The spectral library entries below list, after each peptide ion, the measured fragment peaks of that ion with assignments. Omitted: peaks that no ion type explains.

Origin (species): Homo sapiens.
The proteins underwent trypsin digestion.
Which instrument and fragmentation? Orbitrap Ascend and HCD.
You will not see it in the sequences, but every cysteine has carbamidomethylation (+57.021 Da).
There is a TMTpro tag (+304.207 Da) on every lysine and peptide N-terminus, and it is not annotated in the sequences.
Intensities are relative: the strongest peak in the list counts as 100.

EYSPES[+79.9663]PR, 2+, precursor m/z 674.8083
158.09	1	y1-NH3+
175.12	7	y1+
255.14	2	y2-NH3+
272.17	25	y2+
305.21	1	intact tag
341.19	2	y3-H3PO4+
434.26	4	b1+
567.29	2	y5-H3PO4+
597.32	2	b2+
625.82	100	p-H3PO4++
654.32	1	y6-H3PO4+
665.81	1	p-H2O++
666.34	2	b3-H2O+
684.35	7	b3+
817.38	4	y7-H3PO4+
910.45	2	b5+
979.47	14	b6-H3PO4+
Confidence: near certain

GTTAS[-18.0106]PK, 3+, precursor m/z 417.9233
139.09	11	internal S[-18.0106]P-CO
167.08	92	internal S[-18.0106]P
238.12	2	internal AS[-18.0106]P
274.69	8	y2++
305.21	17	intact tag
309.20	4	y3++
344.72	12	y4++
362.24	28	b1+
435.29	17	a2+
445.27	19	b2-H2O+
451.32	100	y1+
463.28	54	b2+
536.34	14	a3+
546.32	15	b3-H2O+
548.37	9	y2+
564.33	37	b3+
617.39	4	y3+
635.37	3	b4+
688.43	21	y4+
789.48	2	y5+
Confidence: very likely